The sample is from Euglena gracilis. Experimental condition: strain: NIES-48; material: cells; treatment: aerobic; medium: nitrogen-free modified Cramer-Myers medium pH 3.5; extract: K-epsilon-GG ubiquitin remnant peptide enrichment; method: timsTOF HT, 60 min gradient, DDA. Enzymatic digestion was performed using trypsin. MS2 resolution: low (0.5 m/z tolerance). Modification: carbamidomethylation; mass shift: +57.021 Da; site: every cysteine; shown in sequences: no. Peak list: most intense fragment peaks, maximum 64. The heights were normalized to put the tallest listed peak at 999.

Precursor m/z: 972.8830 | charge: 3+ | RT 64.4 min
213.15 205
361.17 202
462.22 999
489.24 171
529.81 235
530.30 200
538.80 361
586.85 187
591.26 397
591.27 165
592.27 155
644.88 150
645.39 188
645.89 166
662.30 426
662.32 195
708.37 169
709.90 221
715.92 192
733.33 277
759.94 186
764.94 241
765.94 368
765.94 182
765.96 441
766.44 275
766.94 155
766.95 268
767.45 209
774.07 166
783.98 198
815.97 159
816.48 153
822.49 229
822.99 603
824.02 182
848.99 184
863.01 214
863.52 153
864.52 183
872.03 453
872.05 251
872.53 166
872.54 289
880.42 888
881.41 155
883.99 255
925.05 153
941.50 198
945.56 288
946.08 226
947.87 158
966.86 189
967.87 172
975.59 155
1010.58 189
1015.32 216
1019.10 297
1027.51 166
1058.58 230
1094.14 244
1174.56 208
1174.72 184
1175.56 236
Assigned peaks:
- 361.17: y2
- 462.22: y3
- 591.26: y4
- 662.30: y5
- 733.33: y6
- 880.42: y7
- 1027.51: y8
- 1174.56: y9
- 864.52: y14 2+
- 975.59: b9
- 538.80: b10 2+
- 644.88: b12 2+
- 765.96: b14 2+
- 822.99: b15 2+
- 872.03: b16 2+
- 945.56: b17 2+
- 1058.58: b10-H2O
- 863.01: b16-H2O 2+
- 1019.10: b18 2+ or y17-H2O 2+
- 966.86: precursor-H2O 3+
- 881.41: y7 13C
Match: LIHASNLLLTLVLELVFFFAAETWR
Confidence in the match: near certain, 99%
Calculated mass: 2915.6313 Da | Intensity explained: 46% | Bond coverage: 14 of 24 | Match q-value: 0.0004